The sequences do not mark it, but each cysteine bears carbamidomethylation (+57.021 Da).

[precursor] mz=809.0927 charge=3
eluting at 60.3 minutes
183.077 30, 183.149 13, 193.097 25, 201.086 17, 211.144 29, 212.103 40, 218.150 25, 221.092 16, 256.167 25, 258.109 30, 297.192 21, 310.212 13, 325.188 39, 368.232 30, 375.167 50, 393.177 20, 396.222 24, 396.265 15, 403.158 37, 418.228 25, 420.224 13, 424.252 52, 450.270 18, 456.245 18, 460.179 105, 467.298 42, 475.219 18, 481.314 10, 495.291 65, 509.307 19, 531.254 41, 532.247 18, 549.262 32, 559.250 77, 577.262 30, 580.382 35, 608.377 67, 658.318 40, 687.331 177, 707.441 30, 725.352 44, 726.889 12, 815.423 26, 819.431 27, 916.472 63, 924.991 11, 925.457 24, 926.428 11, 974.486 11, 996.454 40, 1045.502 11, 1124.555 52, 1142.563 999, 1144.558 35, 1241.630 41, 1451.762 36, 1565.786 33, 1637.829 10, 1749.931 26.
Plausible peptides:
* EAGYGVVLAGGPLVPETKPGDAEAK - 99%
Formula: C108H173N27O36; Monoisotopic mass: 2424.2537 Da; Bonds covered: 14 of 24; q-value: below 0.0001; Organism: Sordaria macrospora; Measured neutral mass: 2424.256 Da
Annotation:
mz,ion
183.077,b_2-H2O
183.149,internal PL-CO
193.097,internal GY-CO
201.086,b_2
211.144,internal PL
212.103,internal GGP
218.150,y_2
221.092,internal GY
256.167,internal GVV
258.109,b_3
310.212,internal PLV
325.188,internal GGPL
403.158,b_4-H2O
418.228,y_4
456.245,internal PETK
460.179,b_5-H2O
549.262,a_6
559.250,b_6-H2O
577.262,b_6
658.318,b_7-H2O
687.331,y_7
815.423,y_8
916.472,y_9
924.991,y_19^2
974.486,b_11
1045.502,y_10
1124.555,y_11-H2O
1142.563,y_11
1241.630,y_12
1451.762,y_14
1565.786,y_16
1749.931,y_18

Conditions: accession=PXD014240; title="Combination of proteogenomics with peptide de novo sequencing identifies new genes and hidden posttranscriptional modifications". The biological material was derived from Sordaria macrospora. Sample conditions: strain: R19027 (wild type); genotype: wild type; genome: PRJNA391581; material: mycelium; time: 7 days; medium: BMM liquid medium; method: trypsin digestion, pH 8. Digestion was done with trypsin.